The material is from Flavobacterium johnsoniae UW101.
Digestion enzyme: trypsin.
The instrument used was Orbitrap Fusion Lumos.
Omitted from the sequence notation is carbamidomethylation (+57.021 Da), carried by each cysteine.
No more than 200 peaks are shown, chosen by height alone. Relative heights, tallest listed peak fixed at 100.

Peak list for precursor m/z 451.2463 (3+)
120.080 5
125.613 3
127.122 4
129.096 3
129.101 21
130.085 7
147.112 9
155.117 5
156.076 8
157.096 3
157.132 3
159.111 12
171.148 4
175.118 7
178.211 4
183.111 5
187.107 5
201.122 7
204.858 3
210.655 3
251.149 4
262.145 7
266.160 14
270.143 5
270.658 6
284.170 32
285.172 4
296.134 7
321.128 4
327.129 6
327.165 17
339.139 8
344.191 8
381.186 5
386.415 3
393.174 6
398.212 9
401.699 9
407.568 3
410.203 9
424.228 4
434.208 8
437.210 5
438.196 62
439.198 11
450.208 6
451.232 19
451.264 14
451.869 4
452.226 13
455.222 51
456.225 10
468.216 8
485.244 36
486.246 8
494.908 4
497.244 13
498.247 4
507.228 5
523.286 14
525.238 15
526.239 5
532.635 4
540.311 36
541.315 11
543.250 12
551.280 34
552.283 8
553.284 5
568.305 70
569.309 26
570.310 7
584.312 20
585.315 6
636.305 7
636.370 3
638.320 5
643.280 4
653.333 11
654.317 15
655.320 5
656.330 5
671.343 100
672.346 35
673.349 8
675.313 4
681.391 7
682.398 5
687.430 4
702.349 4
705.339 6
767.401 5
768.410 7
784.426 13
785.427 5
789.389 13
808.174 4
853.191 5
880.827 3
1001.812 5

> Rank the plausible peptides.
[Delta:H(2)C(2)]-KGDQIISVSNHK
Chance of being right: 0.90

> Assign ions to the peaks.
127.122 a1, 129.101 y1-H2O, 130.085 y1-NH3, 147.112 y1, 155.117 b1, 159.111 internal SV-CO, 183.111 internal IS-H2O, 187.107 internal SV, 201.122 internal IS, 266.160 y2-H2O, 284.170 y2, 285.172 y2 iso1, 321.128 internal SNH-H2O, 327.165 b3, 339.139 internal SNH, 381.186 y3-NH3, 398.212 y3, 437.210 b4-H2O, 438.196 b4-NH3, 439.198 b4-NH3 iso1, 455.222 b4, 456.225 b4 iso1, 468.216 y4-NH3, 485.244 y4, 486.246 y4 iso1, 540.311 a5, 541.315 a5 iso1, 551.280 b5-NH3, 552.283 b5-NH3 iso1, 553.284 b5-NH3 iso2, 568.305 b5, 569.309 b5 iso1, 570.310 b5 iso2, 584.312 y5, 585.315 y5 iso1, 653.333 y6-H2O, 654.317 y6-NH3, 655.320 y6-NH3 iso1, 671.343 y6, 672.346 y6 iso1, 673.349 y6 iso2, 681.391 b6, 682.398 b6 iso1, 767.401 y7-NH3, 784.426 y7, 785.427 y7 iso1

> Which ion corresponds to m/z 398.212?
m/z 398.212: y3, the last 3 residues (NHK), charge 1+.

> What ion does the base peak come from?
Identity of m/z 671.343: y6 - the last 6 residues (SVSNHK), charge 1+.

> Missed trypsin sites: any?
1 skipped, after K1.

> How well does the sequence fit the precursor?
From the calculated m/z, 451.2491, an error of -6.3 ppm follows.